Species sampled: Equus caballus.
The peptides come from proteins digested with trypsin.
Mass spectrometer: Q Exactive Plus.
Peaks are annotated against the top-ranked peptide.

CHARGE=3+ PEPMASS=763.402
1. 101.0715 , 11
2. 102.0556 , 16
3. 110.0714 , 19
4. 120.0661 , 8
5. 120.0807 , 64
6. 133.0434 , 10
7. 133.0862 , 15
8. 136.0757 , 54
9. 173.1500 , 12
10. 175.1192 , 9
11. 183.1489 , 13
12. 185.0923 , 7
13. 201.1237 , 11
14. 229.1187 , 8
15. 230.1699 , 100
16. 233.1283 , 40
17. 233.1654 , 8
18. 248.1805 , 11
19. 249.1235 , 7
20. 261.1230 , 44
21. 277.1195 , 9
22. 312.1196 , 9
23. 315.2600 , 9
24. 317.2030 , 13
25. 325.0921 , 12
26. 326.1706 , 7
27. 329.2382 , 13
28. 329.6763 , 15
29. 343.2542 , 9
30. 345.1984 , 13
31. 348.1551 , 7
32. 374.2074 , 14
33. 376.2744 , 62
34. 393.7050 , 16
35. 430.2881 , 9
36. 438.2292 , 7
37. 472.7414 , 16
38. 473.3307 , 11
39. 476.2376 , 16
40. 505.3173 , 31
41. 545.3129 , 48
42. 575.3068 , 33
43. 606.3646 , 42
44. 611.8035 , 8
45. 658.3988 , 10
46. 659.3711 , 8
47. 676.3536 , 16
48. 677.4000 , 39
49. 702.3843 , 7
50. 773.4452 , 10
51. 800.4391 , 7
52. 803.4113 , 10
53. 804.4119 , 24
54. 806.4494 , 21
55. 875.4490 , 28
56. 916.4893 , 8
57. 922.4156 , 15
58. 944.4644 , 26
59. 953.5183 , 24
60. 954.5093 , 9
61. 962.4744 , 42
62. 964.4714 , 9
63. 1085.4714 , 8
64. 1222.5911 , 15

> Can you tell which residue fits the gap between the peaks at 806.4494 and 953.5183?
Taking the difference yields 147.0689, in agreement with phenylalanine (F), residue mass 147.0684.

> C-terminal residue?
Lysine [K].

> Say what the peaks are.
376.27  y1+
505.32  y2+
606.36  y3+
677.40  y4+
806.45  y5+
953.52  y6+
345.20  b1+
476.24  b2+
575.31  b3+
676.35  b4+
804.41  b5+
875.45  b6+
962.47  b7+
1222.59  b9+
944.46  b7-H2O+
317.20  a1+
185.09  internal SP
201.12  internal VT
233.13  internal PY-CO
249.12  internal FE-CO
261.12  internal PY
277.12  internal FE
348.16  internal SPY
374.21  internal PYL
101.07  immonium Q
102.06  immonium E
120.08  immonium F
136.08  immonium Y
230.17  cleaved tag

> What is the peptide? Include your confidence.
(+229.16)-DMVTQASPYLFEATEK(+229.16) (very strong)

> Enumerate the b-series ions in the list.
b1, b2, b3, b4, b5, b6, b7 and b9.

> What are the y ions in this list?
y1, y2, y3, y4, y5 and y6.